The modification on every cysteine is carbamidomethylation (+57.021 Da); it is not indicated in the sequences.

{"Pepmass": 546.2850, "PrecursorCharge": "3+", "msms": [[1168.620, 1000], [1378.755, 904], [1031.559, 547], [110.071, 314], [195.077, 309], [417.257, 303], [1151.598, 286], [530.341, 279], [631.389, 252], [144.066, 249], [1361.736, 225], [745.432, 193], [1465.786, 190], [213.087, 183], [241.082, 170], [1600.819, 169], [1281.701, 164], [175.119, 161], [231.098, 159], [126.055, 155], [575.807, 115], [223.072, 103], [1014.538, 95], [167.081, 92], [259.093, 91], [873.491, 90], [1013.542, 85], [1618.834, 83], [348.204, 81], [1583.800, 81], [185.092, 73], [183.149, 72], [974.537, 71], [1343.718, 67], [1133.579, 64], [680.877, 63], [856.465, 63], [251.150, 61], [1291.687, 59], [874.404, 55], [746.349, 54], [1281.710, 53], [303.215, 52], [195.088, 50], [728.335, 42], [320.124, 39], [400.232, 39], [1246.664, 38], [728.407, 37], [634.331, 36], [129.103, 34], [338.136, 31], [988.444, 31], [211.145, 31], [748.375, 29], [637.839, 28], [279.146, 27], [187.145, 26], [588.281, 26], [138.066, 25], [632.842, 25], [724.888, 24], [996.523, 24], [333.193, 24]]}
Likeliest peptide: [Acetyl]-ESPLHGTQNTINKR
Assignment confidence: fairly high
Molecular formula: C68H113N23O24 | Calculated mass: 1635.8329 Da | Matched intensity: 81% | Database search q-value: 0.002 | From protein: Avidin (AVD, P02701) | Position in protein: 70-83 | Protein's organism: Gallus gallus | Residues the ladder does not order: none
Peaks accounted for: 175.119 = y1; 303.215 = y2; 417.257 = y3; 530.341 = y4; 631.389 = y5; 745.432 = y6; 873.491 = y7; 974.537 = y8; 1031.559 = y9; 1168.620 = y10; 1281.701 = y11; 1378.755 = y12; 1465.786 = y13; 259.093 = b2; 400.232 = y3-NH3; 728.407 = y6-NH3; 856.465 = y7-NH3; 1013.542 = y9-H2O; 1014.538 = y9-NH3; 1151.598 = y10-NH3; 575.807 = y10-H2O 2+; 632.842 = y11-NH3 2+; 1361.736 = y12-NH3; 680.877 = y12-H2O 2+; 724.888 = y13-NH3 2+; 241.082 = b2-H2O; 338.136 = b3-H2O; 588.281 = b5-H2O; 746.349 = b7-H2O; 874.404 = b8-H2O; 988.444 = b9-H2O; 144.066 = a1; 231.098 = a2; 167.081 = int SP-H2O; 183.149 = int PL-CO; 185.092 = int SP; 195.088 = int HG; 211.145 = int PL; 251.150 = int LH; 348.204 = int PLH; 634.331 = int PLHGTQ; 110.071 = immonium H

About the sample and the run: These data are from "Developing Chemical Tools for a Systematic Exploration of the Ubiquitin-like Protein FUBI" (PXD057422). The sample originates from Homo sapiens. Experimental condition: strain: HEK293T; material: cell lysate pulldown; extract: neutravidin affinity pulldown. The proteins had been digested by trypsin. Which instrument? Orbitrap Exploris 480. The software merged each recognised isotope cluster into one peak at charge 1.